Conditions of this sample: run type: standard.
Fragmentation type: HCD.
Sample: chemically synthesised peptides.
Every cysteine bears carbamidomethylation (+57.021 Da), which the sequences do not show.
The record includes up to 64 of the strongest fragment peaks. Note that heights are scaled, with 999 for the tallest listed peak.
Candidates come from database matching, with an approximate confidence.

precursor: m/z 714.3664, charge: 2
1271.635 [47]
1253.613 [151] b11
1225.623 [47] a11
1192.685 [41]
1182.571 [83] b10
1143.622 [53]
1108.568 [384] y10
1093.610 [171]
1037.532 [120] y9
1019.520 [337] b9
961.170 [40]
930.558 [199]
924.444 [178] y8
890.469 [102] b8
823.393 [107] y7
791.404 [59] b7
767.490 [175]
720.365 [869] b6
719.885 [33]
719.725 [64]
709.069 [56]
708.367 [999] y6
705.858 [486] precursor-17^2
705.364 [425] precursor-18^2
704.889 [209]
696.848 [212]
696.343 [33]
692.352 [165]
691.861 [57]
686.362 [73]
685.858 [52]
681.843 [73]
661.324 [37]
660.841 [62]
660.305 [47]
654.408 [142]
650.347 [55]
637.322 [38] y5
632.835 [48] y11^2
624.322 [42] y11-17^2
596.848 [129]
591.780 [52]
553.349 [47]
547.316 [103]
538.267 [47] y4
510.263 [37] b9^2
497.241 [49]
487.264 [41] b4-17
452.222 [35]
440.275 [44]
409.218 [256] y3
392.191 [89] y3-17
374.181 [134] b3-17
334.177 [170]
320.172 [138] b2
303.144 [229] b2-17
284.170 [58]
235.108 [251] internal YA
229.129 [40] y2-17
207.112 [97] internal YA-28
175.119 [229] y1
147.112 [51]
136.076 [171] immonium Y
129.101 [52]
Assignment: YRAITDAVEYAR
Probability: 99%
Modified residues: none
Chemical formula: C63H98N18O20
Monoisotopic mass: 1426.7205 Da
Mass error: -1.6 ppm
Explained intensity: 68%
Precursor neutral mass: 1426.718 Da
Stretches of unproven order: none